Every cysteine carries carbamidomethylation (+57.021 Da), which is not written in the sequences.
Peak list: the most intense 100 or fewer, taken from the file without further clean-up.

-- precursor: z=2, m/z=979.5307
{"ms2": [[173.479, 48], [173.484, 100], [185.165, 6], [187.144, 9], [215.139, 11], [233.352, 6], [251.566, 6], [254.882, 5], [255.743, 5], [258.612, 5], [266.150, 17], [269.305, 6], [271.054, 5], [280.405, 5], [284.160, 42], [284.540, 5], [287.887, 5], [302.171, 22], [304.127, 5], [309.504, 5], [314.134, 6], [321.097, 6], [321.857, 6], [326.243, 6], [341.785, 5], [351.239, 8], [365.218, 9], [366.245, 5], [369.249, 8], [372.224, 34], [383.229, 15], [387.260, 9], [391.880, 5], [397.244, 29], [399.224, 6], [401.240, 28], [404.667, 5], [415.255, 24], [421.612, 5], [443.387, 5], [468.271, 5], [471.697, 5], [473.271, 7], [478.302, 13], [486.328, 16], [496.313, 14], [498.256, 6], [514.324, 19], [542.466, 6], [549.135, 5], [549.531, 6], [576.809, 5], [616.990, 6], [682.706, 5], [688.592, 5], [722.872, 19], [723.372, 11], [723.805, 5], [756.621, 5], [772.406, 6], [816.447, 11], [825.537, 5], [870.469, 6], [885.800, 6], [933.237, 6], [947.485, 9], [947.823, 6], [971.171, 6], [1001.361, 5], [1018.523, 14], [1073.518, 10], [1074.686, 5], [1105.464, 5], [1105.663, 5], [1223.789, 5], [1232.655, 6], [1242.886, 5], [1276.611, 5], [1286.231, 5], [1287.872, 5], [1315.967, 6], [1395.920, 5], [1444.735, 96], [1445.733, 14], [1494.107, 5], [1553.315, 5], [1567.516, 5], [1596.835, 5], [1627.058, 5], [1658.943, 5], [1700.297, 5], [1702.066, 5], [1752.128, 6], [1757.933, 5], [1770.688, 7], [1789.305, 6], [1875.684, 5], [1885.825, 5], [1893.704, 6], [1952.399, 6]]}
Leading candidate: LSTIVPDTLAMETLTPGAK, high
PTMs: none
Elemental formula: C86H148N20O29S
Error: +1.4 ppm
Backbone bonds with an ion: 10 of 18
Protein match: Uncharacterized protein (CHLRE_14g630847v5, A8IUU3)
Protein positions: 58-76
Measured neutral mass: 1957.047 Da
Residues the ladder does not order: L1-S2, P6-D7, T8-L9, E12-L14, P16-K19
Interpreted peaks: 1444.735 is y14; 284.160 is b3-H2O; 372.224 is y4; 397.244 is b4-H2O; 401.240 is int. STIV; 415.255 is b4; 302.171 is b3; 722.872 is y14++; 514.324 is b5; 486.328 is a5; 1018.523 is y10; 496.313 is b5-H2O; 1445.733 is y14 isotope; 723.372 is y14++ isotope; 816.447 is y8; 387.260 is a4; 947.485 is y9; 473.271 is y5; 314.134 is int. PDT; 498.256 is int. PDTLA; 870.469 is y17-H2O++; 1232.655 is y12; 772.406 is y15++; 1757.933 is y17

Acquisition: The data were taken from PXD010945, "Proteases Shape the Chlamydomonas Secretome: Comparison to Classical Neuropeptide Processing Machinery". Sample source (organism): Chlamydomonas reinhardtii. Experimental condition: material: soluble secretome of mating gametes; extract: SDS-PAGE gel slice, tryptic digest. The protease here was trypsin. MS2 spectra: HCD, acquired on Orbitrap Fusion.